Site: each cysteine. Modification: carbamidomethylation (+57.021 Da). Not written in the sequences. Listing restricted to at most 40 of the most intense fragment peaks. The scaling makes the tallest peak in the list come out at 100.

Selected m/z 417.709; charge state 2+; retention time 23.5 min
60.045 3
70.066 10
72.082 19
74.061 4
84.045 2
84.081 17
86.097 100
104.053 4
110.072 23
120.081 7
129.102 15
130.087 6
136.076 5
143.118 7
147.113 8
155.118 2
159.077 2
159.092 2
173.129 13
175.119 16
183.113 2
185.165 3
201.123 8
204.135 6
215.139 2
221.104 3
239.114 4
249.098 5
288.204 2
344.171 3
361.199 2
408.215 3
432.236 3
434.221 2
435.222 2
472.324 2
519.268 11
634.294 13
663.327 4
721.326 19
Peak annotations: 86.10 = L/I immonium, 721.33 = y6, 175.12 = y1, 634.29 = y5, 173.13 = a2, 519.27 = y4, 201.12 = b2, 60.05 = S immonium, 432.24 = y3, 344.17 = y2-NH3, 159.09 = W immonium, 159.08 = internal SA, 183.11 = b2-H2O, 361.20 = y2
Putative peptide: LSDSAWR
P(correct): 99%
Modified residues: none | Bonds covered: 6 of 6 | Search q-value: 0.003 | From protein: Kinesin (MXAN_3009, Q1D805) | Residues: 317-323 | Taxon: Myxococcus xanthus | Order not fixed by the main ion series: none

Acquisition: The sample under study is from Myxococcus xanthus DK 1622. Digestion was done with trypsin. What were the spectra measured on? Q Exactive.